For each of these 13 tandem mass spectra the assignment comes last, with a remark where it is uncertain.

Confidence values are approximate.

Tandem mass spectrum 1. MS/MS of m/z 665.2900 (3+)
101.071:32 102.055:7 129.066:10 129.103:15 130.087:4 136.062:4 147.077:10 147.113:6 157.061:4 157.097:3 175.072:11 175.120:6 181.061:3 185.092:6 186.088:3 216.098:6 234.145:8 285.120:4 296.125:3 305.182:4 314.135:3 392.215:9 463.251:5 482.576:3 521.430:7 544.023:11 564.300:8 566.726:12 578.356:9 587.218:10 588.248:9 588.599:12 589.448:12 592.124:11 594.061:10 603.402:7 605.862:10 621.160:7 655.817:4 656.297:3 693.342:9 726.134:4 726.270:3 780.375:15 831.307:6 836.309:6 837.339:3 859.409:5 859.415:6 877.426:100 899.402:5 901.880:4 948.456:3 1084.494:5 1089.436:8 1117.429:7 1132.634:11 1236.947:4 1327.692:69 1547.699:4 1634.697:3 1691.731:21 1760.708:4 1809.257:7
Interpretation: none found

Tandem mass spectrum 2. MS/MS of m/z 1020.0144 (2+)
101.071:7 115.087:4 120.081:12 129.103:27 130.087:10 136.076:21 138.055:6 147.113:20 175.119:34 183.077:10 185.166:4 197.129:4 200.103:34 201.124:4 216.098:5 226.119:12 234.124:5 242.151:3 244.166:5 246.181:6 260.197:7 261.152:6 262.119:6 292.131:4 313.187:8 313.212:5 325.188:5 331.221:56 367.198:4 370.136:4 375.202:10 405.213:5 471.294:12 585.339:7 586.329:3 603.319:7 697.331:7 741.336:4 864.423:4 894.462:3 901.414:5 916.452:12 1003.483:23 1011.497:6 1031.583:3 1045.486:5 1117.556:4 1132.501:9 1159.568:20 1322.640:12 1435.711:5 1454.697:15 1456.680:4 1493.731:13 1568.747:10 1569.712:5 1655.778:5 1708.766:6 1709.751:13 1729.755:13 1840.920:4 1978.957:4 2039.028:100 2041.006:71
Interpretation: AQIAGYLYGVSPPDNPQVK with a sodium ion in place of a proton (+21.982 Da); the site is not settled, 90%
Fragment assignments:
  101.071 imm(Q)
  129.103 y1-H2O
  130.087 y1-NH3
  136.076 imm(Y)
  147.113 y1
  183.077 b2-NH3
  200.103 b2
  242.151 internal IAG
  246.181 y2
  292.131 internal AGY
  313.187 b3
  325.188 internal PQV
  367.198 b4-NH3
  405.213 internal IAGY
  471.294 y4
  585.339 y5
  916.452 y8
  1003.483 y9
  1011.497 p-NH3++
  1159.568 y11
  1322.640 y12
  1435.711 y13
  1454.697 b14
  1568.747 b15
  2039.028 p

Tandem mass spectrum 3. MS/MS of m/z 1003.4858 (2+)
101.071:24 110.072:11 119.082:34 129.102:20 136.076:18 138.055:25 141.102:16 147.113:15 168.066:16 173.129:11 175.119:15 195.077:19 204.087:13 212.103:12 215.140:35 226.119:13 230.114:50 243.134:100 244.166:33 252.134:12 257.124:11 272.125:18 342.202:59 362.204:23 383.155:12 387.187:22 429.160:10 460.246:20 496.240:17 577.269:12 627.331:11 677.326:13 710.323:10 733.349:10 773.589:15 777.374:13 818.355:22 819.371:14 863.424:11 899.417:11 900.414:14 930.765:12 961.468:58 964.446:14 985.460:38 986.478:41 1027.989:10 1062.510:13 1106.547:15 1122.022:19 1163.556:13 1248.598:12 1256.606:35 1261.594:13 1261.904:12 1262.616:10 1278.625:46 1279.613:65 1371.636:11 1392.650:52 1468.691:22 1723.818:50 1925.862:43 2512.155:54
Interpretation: IEVGDVNPSETQYISEPK at M+1, 45%; else IEVGDVN(+0.98)PSETQYISEPK, 20%
Fragment assignments for the first candidate:
  101.071 imm(Q)
  129.102 y1-H2O
  136.076 imm(Y)
  147.113 y1
  215.140 a2
  243.134 b2
  244.166 y2
  272.125 internal VGD
  342.202 b3
  460.246 y4
  496.240 b5-H2O
  1163.556 y10-H2O
  1261.594 y11-NH3
  1278.625 y11
  1392.650 y12

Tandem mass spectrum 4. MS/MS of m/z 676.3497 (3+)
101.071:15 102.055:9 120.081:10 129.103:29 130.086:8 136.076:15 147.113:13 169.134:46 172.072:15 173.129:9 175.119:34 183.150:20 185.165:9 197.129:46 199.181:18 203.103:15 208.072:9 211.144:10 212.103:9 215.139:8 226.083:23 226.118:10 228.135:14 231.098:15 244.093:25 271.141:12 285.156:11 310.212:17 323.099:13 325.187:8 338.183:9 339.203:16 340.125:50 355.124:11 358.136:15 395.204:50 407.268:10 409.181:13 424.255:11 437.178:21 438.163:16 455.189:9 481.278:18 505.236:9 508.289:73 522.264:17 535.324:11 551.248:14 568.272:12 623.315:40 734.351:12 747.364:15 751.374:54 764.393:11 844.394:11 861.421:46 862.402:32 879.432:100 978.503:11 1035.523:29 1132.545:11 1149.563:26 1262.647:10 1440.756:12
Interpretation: no peptide assigned

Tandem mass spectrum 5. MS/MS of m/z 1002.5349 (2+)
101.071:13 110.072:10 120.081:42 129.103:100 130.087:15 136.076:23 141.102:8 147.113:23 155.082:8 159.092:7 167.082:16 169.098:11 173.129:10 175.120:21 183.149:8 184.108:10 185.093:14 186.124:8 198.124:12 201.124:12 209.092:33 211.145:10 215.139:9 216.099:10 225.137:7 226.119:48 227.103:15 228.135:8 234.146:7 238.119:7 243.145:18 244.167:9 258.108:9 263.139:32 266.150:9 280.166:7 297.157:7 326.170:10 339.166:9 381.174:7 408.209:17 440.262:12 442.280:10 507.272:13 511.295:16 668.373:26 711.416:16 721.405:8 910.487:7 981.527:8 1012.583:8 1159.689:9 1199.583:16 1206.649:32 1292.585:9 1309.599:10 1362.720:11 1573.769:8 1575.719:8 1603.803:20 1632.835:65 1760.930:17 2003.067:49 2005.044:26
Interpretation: NKKPLIQEESDTIVSSSK at M+1, 90%
Intensity explained: 37%
Fragment assignments:
  101.071 imm(Q)
  129.103 y1-H2O
  130.087 y1-NH3
  147.113 y1
  225.137 b2-H2O
  226.119 b2-NH3
  234.146 y2
  243.145 b2
  408.209 y4
  721.405 y7
  1292.585 y12-NH3
  1632.835 y15
  1760.930 y16
  2003.067 p

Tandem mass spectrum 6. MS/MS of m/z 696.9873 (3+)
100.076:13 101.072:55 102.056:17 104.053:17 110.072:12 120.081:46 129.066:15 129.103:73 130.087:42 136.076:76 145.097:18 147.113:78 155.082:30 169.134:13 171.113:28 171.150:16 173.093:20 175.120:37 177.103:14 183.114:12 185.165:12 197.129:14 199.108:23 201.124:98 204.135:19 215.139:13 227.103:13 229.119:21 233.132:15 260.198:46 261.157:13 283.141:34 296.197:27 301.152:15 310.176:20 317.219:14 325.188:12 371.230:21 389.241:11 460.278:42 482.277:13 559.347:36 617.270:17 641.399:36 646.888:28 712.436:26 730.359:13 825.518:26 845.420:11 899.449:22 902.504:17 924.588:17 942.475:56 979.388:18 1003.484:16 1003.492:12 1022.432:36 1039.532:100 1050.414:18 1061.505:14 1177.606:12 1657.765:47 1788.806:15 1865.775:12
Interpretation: ATQMPEGGQGAPPMYQLYK with a sodium ion in place of a proton (+21.982 Da); the site is not settled, 90%
Fragment assignments:
  101.072 imm(Q)
  104.053 imm(M)
  129.103 y1-H2O
  130.087 y1-NH3
  136.076 imm(Y)
  145.097 a2
  147.113 y1
  155.082 b2-H2O
  173.093 b2
  283.141 b3-H2O
  301.152 b3
  310.176 y2
  730.359 internal PPMYQL
  845.420 y6
  942.475 y7
  979.388 b10
  1022.432 a11
  1039.532 y8
  1050.414 b11
  1657.765 y15
  1788.806 y16

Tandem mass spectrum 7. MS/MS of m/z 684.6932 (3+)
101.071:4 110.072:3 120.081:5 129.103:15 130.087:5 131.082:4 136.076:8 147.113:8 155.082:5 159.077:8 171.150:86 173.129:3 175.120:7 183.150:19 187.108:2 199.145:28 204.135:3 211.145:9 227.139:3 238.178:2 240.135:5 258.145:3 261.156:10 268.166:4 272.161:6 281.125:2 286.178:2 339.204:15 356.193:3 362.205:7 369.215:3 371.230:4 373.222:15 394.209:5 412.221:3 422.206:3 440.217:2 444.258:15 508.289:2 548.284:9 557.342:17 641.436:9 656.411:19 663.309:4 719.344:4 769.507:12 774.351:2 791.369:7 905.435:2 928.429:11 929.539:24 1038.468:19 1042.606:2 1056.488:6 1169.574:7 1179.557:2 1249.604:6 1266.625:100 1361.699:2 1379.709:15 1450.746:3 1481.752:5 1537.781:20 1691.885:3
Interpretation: FIVKDSVEENM(+15.99)LKIQN(+0.98)K, 15%; else FIVKDSVEEN(+0.98)M(+15.99)LKIQNK, 10%; else FIVKDSVEENM(+15.99)LKIQ(+0.98)NK, 5%
Fragment assignments for the first candidate:
  101.071 imm(Q)
  120.081 imm(F)
  129.103 y1-H2O
  130.087 y1-NH3
  147.113 y1
  261.156 b2

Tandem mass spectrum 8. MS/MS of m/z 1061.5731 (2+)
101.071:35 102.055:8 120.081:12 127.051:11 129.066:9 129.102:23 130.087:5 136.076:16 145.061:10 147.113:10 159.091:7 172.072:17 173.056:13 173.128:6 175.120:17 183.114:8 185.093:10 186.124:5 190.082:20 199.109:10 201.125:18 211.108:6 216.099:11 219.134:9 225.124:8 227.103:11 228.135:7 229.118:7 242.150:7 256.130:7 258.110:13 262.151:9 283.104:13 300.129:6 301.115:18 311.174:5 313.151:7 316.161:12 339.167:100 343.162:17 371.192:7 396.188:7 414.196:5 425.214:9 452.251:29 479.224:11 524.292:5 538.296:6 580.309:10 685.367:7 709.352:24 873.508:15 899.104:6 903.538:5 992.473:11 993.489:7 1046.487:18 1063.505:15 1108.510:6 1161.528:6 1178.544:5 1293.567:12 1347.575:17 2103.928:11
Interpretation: KDVLTAHPAAPGPVSRVYSR at M+1, 60%; else ATTGTQTLLSSGTRLKHHGR, 10%
The evidence is split between these peptides.
Fragment assignments for the first candidate:
  136.076 imm(Y)
  175.120 y1
  227.103 b2-NH3
  262.151 y2
  425.214 y3
  524.292 y4

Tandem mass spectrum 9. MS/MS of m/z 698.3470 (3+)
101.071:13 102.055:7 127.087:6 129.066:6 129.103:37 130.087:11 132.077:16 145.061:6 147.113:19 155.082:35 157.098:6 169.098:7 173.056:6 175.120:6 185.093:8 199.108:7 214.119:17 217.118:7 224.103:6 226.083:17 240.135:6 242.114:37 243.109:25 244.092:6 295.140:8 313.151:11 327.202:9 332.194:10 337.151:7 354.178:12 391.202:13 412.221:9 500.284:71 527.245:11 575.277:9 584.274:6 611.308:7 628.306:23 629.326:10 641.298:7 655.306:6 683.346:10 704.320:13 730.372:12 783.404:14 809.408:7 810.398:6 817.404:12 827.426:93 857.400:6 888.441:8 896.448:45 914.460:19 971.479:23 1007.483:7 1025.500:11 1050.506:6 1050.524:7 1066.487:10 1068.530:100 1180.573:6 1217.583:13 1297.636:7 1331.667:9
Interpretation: NQKPSQVN(+0.98)GAPGSPTEPAGQK, 80%; else NQKPSQ(+0.98)VNGAPGSPTEPAGQK, 10%
Too few site-determining ions to place the modification firmly.
Fragment assignments for the first candidate:
  101.071 imm(Q)
  102.055 imm(E)
  127.087 internal PG-CO
  129.066 internal GA
  129.103 y1-H2O
  130.087 y1-NH3
  145.061 internal GS
  147.113 y1
  155.082 internal PG
  157.098 internal PS-CO
  169.098 internal AP
  173.056 internal N(+0.98)G
  185.093 internal PS
  199.108 internal PT
  224.103 internal PGS-H2O
  226.083 b2-NH3
  242.114 internal PGS
  243.109 b2
  244.092 internal N(+0.98)GA
  295.140 internal PSQ-H2O
  313.151 internal PSQ
  332.194 y3
  354.178 b3-NH3
  412.221 internal PSQV
  500.284 y5
  527.245 internal PSQVN(+0.98)
  611.308 y6-H2O
  629.326 y6
  683.346 b6
  730.372 y7
  809.408 y8-H2O
  810.398 y8-NH3
  827.426 y8
  896.448 y9-H2O
  914.460 y9
  971.479 y10
  1007.483 b10-H2O
  1025.500 b10
  1050.524 y11-H2O
  1068.530 y11

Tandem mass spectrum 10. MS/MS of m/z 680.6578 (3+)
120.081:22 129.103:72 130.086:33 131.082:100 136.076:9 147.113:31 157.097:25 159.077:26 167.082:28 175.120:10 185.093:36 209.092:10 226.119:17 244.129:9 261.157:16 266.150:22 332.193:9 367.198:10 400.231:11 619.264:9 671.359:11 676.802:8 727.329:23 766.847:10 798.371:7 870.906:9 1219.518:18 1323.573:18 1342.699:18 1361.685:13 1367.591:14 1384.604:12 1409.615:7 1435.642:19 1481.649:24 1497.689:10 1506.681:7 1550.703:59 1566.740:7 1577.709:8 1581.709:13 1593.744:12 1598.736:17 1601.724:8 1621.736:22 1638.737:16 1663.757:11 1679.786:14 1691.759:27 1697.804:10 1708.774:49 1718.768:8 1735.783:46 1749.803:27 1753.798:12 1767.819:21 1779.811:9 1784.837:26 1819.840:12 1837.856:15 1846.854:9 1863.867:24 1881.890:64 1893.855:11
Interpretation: none found

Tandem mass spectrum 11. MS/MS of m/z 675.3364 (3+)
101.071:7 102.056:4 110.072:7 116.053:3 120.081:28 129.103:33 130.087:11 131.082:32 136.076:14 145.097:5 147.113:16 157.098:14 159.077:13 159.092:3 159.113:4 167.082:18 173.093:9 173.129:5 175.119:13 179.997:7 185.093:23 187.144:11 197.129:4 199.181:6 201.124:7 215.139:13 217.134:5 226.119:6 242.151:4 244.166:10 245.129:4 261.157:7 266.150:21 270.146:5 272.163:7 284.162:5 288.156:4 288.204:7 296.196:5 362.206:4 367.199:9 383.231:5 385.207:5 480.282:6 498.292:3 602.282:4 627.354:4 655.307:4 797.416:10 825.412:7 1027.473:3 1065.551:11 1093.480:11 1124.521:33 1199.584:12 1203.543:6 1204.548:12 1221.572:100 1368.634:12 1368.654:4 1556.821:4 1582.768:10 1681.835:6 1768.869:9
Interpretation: unknown

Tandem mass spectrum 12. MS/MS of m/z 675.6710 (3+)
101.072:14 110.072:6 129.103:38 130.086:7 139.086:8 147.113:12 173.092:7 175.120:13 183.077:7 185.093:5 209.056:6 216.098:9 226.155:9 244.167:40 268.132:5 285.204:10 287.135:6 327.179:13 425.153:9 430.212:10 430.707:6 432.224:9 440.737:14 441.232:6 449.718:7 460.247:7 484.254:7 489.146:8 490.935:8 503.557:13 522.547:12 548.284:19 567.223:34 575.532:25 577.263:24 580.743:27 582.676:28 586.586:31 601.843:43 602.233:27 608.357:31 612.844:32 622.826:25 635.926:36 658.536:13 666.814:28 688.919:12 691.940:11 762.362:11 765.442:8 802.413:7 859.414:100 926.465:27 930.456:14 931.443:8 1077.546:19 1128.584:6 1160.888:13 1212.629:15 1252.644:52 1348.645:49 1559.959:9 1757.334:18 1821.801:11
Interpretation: RKPPTANN(+0.98)SQAPSTNSEPK, 90%; else RKPPTAN(+0.98)NSQAPSTNSEPK, 5%
Too few site-determining ions to place the modification firmly.
Intensity explained: 32%
Fragment assignments for the first candidate:
  101.072 imm(Q)
  129.103 y1-H2O
  130.086 y1-NH3
  147.113 y1
  226.155 y2-H2O
  244.167 y2
  285.204 b2
  287.135 internal TAN
  430.212 y8++
  432.224 b8-NH3++
  440.737 b8++
  460.247 y4
  484.254 b9++
  548.284 b10++
  762.362 y7
  765.442 b7
  859.414 y8
  930.456 y9
  931.443 b18-NH3++
  1077.546 b10-H2O

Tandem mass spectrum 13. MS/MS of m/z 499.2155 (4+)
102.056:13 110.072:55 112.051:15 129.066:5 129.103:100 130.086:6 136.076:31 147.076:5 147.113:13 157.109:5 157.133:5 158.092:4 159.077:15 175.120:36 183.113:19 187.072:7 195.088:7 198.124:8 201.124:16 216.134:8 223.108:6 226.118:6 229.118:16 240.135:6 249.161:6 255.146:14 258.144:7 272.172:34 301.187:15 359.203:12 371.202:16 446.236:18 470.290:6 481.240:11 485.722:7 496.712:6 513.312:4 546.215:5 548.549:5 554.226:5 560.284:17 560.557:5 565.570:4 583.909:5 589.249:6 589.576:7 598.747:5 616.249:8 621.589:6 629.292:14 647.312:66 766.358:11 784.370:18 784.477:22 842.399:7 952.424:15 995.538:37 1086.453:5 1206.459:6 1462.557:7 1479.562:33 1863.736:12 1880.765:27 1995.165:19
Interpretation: IDASKNEEDEGHSNSSPR with a sodium ion in place of a proton (+21.982 Da) (unlocalised), 90%
Fragment assignments:
  102.056 imm(E)
  110.072 imm(H)
  157.109 y1-H2O
  158.092 y1-NH3
  159.077 internal AS
  175.120 y1
  187.072 internal DA
  195.088 internal GH
  198.124 internal SK-H2O
  201.124 a2
  216.134 internal SK
  229.118 b2
  255.146 y2-NH3
  258.144 b5++
  272.172 y2
  359.203 y3
  446.236 y4
  485.722 y9++
  554.226 y10++
  560.284 y5
  565.570 y15+++
  589.249 y16+++
  647.312 y6
  766.358 y7-H2O
  784.370 y7
  952.424 y9-H2O
  1462.557 y13-NH3
  1479.562 y13
  1863.736 y17-NH3
  1880.765 y17

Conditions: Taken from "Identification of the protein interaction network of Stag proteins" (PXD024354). The biological source of the sample is Homo sapiens. Digestion protease: trypsin. The measurements were made on Q Exactive. The peak lists were processed by MaxQuant, which moves fragments of known charge to their 1+ m/z.